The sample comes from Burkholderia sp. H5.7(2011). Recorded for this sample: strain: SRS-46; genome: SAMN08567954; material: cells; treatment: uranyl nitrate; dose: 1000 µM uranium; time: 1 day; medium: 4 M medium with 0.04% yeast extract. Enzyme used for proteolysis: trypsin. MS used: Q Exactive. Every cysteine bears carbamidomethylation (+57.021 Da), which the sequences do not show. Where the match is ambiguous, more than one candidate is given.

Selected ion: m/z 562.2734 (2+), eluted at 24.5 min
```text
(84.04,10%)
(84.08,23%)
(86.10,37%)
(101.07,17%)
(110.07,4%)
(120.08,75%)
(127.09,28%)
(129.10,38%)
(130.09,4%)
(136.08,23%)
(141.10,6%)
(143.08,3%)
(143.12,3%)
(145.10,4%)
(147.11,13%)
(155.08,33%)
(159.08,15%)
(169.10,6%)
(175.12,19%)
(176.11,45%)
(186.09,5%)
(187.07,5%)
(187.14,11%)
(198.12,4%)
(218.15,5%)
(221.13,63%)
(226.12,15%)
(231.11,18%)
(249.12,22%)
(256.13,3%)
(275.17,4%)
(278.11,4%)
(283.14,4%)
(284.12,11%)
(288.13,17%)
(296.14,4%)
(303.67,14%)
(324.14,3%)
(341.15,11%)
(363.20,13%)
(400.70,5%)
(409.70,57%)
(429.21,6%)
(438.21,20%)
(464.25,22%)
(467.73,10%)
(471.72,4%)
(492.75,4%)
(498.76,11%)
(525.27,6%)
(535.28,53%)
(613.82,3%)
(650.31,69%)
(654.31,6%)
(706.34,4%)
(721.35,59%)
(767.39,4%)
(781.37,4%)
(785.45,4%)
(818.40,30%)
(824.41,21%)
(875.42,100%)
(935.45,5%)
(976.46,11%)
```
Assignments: 875.42 -> y9; 120.08 -> F immonium; 650.31 -> y6; 221.13 -> a2; 721.35 -> y7; 409.70 -> y8^2; 535.28 -> y5; 155.08 -> int GP; 818.40 -> y8; 127.09 -> int GP-28; 464.25 -> y4; 249.12 -> b2; 438.21 -> y9^2; 175.12 -> y1; 231.11 -> b2-18; 288.13 -> b3-18; 226.12 -> int GPA; 159.08 -> int TG; 363.20 -> y3; 341.15 -> int GPAD; 284.12 -> int PAD; 169.10 -> int PA; 429.21 -> y9-18^2; 141.10 -> int PA-28; 400.70 -> y8-18^2; 187.07 -> int AD; 256.13 -> int TGP
Peptide call: FTGPADATTSR
How sure: confident
PTMs: none
Calculated monoisotopic mass: 1122.5306 Da
Precursor error: +1.5 ppm
Bond coverage: 8 of 10
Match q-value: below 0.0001
Residues the ladder does not order: F1-T2, T9-S10
Probable co-eluting peptide: ATQGLEYSGAK, 2+, precursor 562.78. Ions: 147.11 -> y1; 218.15 -> y2; 275.17 -> y3; 525.27 -> y5; 654.31 -> y6; 824.41 -> y8